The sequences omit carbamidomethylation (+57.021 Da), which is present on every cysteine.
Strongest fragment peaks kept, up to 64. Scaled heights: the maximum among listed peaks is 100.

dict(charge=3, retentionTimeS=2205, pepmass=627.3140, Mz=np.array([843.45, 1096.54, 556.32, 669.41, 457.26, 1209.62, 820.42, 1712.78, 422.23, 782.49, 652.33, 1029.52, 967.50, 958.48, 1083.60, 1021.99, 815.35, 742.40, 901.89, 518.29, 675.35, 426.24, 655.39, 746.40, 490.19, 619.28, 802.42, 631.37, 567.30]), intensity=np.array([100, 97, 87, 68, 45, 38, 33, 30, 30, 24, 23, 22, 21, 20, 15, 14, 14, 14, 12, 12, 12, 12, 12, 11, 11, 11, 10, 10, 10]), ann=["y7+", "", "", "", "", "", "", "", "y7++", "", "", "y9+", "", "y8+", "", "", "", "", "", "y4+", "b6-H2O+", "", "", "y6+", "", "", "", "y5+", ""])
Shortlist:
1) TIVSEYGTADPDLLEEK	highly likely
Chemical formula: C82H130N18O32
Theoretical neutral mass: 1878.9099 Da
Error: +5.5 ppm
Backbone bonds with an ion: 6 of 16
Precursor neutral mass: 1878.920 Da
Order not shown by the fragments: T1-T8, L14-K17

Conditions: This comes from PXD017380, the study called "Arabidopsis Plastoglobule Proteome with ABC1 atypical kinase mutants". This sample is of Arabidopsis thaliana origin. Sample details: strain: Col-0; time: 2.5 weeks growth; medium: soil, 16 hour photoperiod. Proteins were proteolysed with trypsin. Note that the instrument was Q Exactive.